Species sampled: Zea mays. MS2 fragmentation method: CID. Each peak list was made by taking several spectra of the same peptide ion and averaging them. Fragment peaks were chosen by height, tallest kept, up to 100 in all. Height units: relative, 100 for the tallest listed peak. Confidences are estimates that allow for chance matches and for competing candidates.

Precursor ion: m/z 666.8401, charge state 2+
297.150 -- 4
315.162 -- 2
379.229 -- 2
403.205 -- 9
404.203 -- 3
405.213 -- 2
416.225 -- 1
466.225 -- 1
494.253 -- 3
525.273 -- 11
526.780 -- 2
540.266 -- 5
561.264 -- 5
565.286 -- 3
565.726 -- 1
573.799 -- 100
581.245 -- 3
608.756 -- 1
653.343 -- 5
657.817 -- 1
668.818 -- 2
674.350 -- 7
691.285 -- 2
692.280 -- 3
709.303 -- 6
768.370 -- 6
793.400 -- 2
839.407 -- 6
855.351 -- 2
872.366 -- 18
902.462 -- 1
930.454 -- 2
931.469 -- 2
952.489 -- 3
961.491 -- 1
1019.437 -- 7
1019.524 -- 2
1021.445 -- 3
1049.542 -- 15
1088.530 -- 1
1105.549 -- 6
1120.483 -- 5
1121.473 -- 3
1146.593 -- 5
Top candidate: GEPPLADIHPMR (prob. 99%)
Modified residues: none | Formula: C58H93N17O17S | Backbone bonds with an ion: 8 of 11 | Order not fixed by the main ion series: G1-E2, P10-R12
Fragment ions: 403.21 y(3); 540.27 y(4); 653.34 y(5); 768.37 y(6); 839.41 y(7); 952.49 y(8); 1049.54 y(9); 525.27 y(9)++; 1146.59 y(10); 573.80 y(10)++; 494.25 b(5); 565.29 b(6); 793.40 b(8); 930.45 b(9); 902.46 a(9); 657.82 p-H2O++; 379.23 int(PPLA); 404.20 y(3) 13C; 405.21 y(3) 13C2; 931.47 b(9) 13C